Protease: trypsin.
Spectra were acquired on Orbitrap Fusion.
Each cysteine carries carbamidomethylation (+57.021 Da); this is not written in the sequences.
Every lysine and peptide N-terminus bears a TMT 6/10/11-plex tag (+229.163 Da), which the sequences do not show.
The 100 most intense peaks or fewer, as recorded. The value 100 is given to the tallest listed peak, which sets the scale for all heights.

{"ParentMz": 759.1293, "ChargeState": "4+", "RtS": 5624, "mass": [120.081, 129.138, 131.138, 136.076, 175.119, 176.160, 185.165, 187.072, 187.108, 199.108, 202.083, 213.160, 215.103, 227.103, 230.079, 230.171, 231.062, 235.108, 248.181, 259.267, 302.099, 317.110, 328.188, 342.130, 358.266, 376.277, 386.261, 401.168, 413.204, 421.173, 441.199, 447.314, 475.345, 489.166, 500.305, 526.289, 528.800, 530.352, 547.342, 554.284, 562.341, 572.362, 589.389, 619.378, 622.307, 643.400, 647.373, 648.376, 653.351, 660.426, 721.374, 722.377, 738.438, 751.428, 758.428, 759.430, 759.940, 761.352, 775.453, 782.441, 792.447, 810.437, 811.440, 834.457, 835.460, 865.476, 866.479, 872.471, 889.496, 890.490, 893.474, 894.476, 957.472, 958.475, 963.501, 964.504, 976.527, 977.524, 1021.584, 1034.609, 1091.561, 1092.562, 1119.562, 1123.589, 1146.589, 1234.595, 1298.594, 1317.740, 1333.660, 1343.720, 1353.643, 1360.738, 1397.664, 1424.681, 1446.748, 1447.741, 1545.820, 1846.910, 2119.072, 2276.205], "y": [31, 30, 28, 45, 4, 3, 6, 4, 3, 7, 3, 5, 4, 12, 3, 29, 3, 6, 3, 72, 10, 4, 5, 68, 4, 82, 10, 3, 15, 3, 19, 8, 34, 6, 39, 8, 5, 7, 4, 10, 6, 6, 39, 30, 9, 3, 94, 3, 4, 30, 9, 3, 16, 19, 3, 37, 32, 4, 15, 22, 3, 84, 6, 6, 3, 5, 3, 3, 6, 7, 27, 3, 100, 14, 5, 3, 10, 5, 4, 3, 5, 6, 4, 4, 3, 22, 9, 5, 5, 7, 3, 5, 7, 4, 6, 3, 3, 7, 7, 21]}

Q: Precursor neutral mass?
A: The value is 3032.488 Da, the product of (m/z − 1.00728) and 4.

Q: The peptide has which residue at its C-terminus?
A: K, that is, lysine.

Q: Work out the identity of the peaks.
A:
376.277  y1
475.345  y2
589.389  y3
660.426  y4
775.453  y5
889.496  y6
976.527  y7
1123.589  y8
1353.643  y10
1424.681  y11
386.261  b2
500.305  b3
647.373  b4
810.437  b5
957.472  b6
1298.594  b9
1397.664  b10
572.362  y3-17
643.400  y4-17
872.471  y6-17
893.474  b6-64
1119.562  b8-64
1234.595  b9-64
1333.660  b10-64
1446.748  b11-64
1545.820  b12-64
1846.910  b15-64
358.266  a2
619.378  a4
782.441  a5
185.165  VL-28 internal
187.072  AD internal
187.108  DV-28 internal
199.108  PE-28 internal
202.083  SN internal
213.160  VL internal
215.103  DV internal
227.103  PE internal
230.079  ND internal
231.062  DD internal
235.108  FS internal
302.099  ADD internal
317.110  SND internal
328.188  DVL internal
342.130  PED internal
401.168  VADD internal
441.199  PEDV internal
489.166  M[Oxidation]PED internal
554.284  PEDVL internal
653.351  PEDVLV internal
120.081  immonium F
136.076  immonium Y
230.171  intact tag
129.138  reporter ion
131.138  reporter ion
648.376  b4 13C
811.440  b5 13C
894.476  b6-64 13C
958.475  b6 13C
977.524  y7 13C
1447.741  b11-64 13C

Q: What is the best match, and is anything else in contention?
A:
1. GVNFYM[Oxidation]PEDVLVADDFSNDANVK 99%

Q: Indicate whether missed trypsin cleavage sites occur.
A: Missed sites: 0.

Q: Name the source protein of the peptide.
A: Phosphoglycerate kinase (pgk, P40924), residues 257 to 279.